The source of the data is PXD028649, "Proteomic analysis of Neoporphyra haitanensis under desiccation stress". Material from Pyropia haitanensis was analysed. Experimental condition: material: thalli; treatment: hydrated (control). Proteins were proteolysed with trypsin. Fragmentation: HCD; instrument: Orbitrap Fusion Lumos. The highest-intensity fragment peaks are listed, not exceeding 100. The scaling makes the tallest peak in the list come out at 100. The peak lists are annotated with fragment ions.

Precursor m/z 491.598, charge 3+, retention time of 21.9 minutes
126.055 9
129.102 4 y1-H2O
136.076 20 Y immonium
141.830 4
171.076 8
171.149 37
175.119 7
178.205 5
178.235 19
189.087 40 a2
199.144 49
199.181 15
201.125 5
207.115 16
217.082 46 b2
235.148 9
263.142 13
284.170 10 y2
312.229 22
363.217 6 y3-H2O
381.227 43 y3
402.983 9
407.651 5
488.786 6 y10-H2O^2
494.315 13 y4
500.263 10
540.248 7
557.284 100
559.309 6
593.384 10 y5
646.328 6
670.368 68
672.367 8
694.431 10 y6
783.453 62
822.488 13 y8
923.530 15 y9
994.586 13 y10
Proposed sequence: SEVYATGATVLPHK
Confidence in the match: secure, 99%
Alternatives: none close
Chemical formula: C66H105N17O21 | Protein match: Uncharacterized protein (I4F81_007664, A0ACC3C486)